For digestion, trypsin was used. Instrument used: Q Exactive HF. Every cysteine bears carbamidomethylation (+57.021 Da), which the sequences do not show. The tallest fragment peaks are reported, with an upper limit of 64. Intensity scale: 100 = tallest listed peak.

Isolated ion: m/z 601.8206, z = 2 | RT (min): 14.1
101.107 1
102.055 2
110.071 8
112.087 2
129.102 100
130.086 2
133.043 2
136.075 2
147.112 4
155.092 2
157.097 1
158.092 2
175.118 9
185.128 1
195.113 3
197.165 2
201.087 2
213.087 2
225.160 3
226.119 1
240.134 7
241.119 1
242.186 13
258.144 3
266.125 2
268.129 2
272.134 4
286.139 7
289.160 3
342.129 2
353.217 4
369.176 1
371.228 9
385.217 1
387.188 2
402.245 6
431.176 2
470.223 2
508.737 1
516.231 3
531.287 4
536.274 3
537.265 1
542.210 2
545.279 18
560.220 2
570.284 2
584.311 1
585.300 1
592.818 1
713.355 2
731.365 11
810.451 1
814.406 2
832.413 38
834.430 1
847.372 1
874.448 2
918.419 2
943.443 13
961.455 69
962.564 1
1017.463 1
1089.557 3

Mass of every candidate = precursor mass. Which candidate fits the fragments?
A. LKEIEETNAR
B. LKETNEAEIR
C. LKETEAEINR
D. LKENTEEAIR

Option C, LKETEAEINR.

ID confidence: 99%
Peak labels:
101.107	immonium K
102.055	immonium E
112.087	immonium R-NH3
158.092	y1-NH3
175.118	y1
201.087	EA internal
225.160	b2-NH3
240.134	KE-H2O internal
242.186	b2
258.144	KE internal
272.134	y2-NH3
289.160	y2
353.217	b3-H2O
371.228	b3
385.217	y3-NH3
402.245	y3
431.176	ETEA internal
531.287	y4
536.274	y9-H2O(2+)
545.279	y9(2+)
584.311	y5-H2O
585.300	y5-NH3
592.818	p-H2O(2+)
713.355	y6-H2O
731.365	y6
814.406	y7-H2O
832.413	y7
943.443	y8-H2O
961.455	y8
1089.557	y9